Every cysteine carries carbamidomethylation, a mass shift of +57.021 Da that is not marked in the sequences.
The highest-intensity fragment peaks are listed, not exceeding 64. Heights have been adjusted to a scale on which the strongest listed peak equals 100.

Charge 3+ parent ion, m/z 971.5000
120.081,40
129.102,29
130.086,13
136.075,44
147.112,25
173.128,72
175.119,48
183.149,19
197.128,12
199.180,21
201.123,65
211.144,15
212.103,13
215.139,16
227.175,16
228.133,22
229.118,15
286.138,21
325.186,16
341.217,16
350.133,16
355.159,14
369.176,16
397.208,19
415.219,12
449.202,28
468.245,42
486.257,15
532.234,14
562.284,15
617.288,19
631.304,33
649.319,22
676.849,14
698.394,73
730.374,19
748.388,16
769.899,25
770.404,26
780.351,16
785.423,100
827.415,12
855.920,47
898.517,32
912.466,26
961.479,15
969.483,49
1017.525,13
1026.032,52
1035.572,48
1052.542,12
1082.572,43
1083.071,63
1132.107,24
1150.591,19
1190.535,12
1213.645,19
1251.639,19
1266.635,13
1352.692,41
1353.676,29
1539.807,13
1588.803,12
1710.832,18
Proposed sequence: SIVDAYVLLNLGDSVTTDHISPAGNIAR selected as M+1 (fairly confident, 90%)
Molecular formula: C127H207N35O43
Cleavages seen: 19 of 27
Protein: Cytoplasmic aconitate hydratase (ACO1, P21399)
Protein positions: 661-688
Species: Homo sapiens
Measured neutral mass: 2911.478 Da (M+1 peak)
Fragment matches:
- Y immonium, 136.075
- a2, 173.128
- y1, 175.119
- int LL-CO, 199.180
- b2, 201.123
- int LL, 227.175
- int LN, 228.133
- int VDA, 286.138
- int LLN, 341.217
- int DAY, 350.133
- b4-H2O, 397.208
- b4, 415.219
- int VDAY, 449.202
- b5-H2O, 468.245
- b5, 486.257
- b6-H2O, 631.304
- b6, 649.319
- y13(2+), 676.849
- y7, 698.394
- b7-H2O, 730.374
- b7, 748.388
- y15(2+), 769.899
- y15(2+) isotope, 770.404
- y8, 785.423
- y16(2+), 827.415
- y17(2+), 855.920
- y9, 898.517
- y18(2+), 912.466
- y19(2+), 969.483
- y20-NH3(2+), 1017.525
- y20(2+), 1026.032
- y10, 1035.572
- y21(2+), 1082.572
- y21(2+) isotope, 1083.071
- y22(2+), 1132.107
- y11, 1150.591
- y23(2+), 1213.645
- y12, 1251.639
- y13, 1352.692
- y17, 1710.832

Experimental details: The sample was taken from Homo sapiens. Sample details: run type: fraction series; strain: HEK293; material: cells; dose: 250 µg peptide; fraction: 02. The peptides result from digestion with trypsin. Fragmentation used: HCD.